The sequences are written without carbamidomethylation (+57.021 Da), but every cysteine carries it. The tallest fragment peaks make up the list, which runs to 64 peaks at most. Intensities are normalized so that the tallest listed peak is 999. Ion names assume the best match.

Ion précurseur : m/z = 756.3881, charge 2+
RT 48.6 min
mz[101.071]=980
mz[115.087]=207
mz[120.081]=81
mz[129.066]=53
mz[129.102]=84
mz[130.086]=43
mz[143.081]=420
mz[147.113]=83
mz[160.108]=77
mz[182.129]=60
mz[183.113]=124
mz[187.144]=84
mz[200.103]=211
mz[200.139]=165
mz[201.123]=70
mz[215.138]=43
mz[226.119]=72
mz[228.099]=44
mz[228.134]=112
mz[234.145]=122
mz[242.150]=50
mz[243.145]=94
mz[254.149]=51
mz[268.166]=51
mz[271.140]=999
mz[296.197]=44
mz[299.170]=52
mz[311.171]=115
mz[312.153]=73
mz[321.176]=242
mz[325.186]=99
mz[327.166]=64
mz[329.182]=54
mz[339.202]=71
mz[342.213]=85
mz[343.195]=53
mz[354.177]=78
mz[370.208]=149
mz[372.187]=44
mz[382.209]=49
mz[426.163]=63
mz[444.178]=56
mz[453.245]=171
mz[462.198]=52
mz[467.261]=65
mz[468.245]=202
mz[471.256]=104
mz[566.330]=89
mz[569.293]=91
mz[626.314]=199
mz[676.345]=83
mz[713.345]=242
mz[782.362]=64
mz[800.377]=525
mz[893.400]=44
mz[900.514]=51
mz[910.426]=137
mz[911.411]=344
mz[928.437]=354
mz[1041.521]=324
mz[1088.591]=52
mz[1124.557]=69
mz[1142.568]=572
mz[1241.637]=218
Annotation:
- y1, 147.113
- y2, 234.145
- y3, 321.176
- y4, 468.245
- y5, 569.293
- y6, 626.314
- y7, 713.345
- y8, 800.377
- y9, 928.437
- y10, 1041.521
- y11, 1142.568
- y12, 1241.637
- b2, 143.081
- b3, 271.140
- b4, 370.208
- b5, 471.256
- y1-18, 129.102
- y1-17, 130.086
- y8-18, 782.362
- y9-18, 910.426
- y9-17, 911.411
- y11-18, 1124.557
- y13-18^2+, 676.345
- b5-18, 453.245
- b6-18, 566.330
- a2, 115.087
- a3, 243.145
- a4, 342.213
- internal VT-18, 183.113
- internal TI-28, 187.144
- internal AQ, 200.103
- internal QV-28, 200.139
- internal VT, 201.123
- internal TI, 215.138
- internal QV, 228.134
- internal IQ, 242.150
- internal AQV, 299.170
- internal QVT-18, 311.171
- internal TIQ-18, 325.186
- internal QVT, 329.182
- internal TIQ, 343.195
- Q immonium, 101.071
- F immonium, 120.081
Peptide call: AAQVTIQSSGTFSSK, probability 99%
Chemical formula: C64H106N18O24; Calculated monoisotopic mass: 1510.7627 Da; Mass error: -0.7 ppm; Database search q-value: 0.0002; Species: Homo sapiens; Observed mass: 1510.762 Da; Order not fixed by the main ion series: none

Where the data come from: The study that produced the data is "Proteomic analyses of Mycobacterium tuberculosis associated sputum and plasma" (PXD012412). Organisms in this study: Mycobacterium tuberculosis and Homo sapiens. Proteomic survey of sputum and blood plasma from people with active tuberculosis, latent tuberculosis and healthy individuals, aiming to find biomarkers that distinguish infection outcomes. Recorded for this sample: material: blood plasma; extract: FASP tryptic digest. The enzyme used for digestion was trypsin. Peptides were fragmented with HCD and the spectra were recorded on Q Exactive.